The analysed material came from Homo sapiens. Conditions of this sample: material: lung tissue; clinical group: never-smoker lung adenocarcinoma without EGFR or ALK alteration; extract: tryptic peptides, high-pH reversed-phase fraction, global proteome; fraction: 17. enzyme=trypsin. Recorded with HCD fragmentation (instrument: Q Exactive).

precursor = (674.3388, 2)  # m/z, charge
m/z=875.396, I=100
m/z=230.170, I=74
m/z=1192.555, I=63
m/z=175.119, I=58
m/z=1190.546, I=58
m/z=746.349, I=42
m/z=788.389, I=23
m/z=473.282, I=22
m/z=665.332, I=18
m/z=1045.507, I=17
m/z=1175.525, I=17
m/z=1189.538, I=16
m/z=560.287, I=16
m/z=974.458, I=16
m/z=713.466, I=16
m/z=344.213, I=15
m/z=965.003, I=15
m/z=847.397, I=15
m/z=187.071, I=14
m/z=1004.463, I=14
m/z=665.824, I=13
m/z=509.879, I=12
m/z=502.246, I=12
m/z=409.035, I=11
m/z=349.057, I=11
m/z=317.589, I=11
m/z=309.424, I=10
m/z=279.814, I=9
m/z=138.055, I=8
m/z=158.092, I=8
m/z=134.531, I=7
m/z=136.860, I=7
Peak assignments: 175.12 -> y1 +R, 473.28 -> y4 +VAQ, 788.39 -> y7 +GEE, 1004.46 -> y9 +SQ[+0.9840], 344.21 -> b1 +[+229.1629]-N, 560.29 -> b3 +SQ[+0.9840], 746.35 -> b5 +GE, 875.40 -> b6 +E, 974.46 -> b7 +V, 1045.51 -> b8 +A, 158.09 -> y1-NH3, 847.40 -> a6, 665.33 -> p-H2O 2+, 665.82 -> p-NH3 2+, 187.07 -> internal Q[+0.9840]G, 230.17 -> intact tag
Peptide call: [+229.1629]-NSQ[+0.9840]GEEVAQR
Conf.: 0.98
PTMs: a TMT 6/10/11-plex tag on the N-terminus and deamidation on Q3; Calculated mass: 1346.6629 Da; Share of listed intensity explained: 62%; Backbone bonds with an ion: 7 of 9; Measured neutral mass: 1346.663 Da